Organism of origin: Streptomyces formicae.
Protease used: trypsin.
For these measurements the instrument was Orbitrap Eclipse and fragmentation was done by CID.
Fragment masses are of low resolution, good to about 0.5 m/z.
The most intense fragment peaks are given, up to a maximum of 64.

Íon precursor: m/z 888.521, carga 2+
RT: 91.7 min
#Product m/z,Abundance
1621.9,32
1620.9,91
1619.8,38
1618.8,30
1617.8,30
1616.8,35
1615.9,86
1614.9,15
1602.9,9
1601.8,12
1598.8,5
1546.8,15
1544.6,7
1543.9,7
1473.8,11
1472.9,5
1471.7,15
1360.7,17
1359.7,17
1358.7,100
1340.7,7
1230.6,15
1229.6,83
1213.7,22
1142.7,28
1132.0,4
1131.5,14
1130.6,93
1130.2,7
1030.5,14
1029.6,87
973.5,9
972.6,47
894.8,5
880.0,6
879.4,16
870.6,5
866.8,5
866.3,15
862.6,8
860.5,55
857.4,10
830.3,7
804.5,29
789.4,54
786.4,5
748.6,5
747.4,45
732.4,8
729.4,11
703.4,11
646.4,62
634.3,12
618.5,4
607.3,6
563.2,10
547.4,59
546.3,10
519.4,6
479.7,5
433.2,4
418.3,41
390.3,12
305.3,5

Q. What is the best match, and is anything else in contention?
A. [+304.2071]-LEVTGPGALAFLQR (confident, 99%)

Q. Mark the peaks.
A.
- 390.3: a1
- 418.3: b1
- 519.4: a2
- 546.3: y4-NH3
- 547.4: b2
- 563.2: y4
- 618.5: a3
- 634.3: y5
- 646.4: b3
- 729.4: y6-H2O or b4-H2O
- 747.4: y6 or b4
- 786.4: b5-H2O
- 804.5: b5
- 857.4: y8-H2O
- 879.4: p-H2O²⁺
- 972.6: y9
- 973.5: y9 isotope
- 1029.6: y10
- 1030.5: y10 isotope
- 1130.6: y11
- 1131.5: y11 isotope
- 1142.7: b9
- 1213.7: b10
- 1229.6: y12
- 1230.6: y12 isotope
- 1340.7: y13-H2O
- 1358.7: y13
- 1359.7: y13 isotope
- 1360.7: b11
- 1473.8: b12
- 1601.8: b13
- 1602.9: b13 isotope

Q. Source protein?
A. Dimethylglycine oxidase (KY5_1140, A0A291Q3R3), residues 510 to 523.

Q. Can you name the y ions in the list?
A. y4, y5, y9, y10, y11, y12 and y13.

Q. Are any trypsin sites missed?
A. None were missed.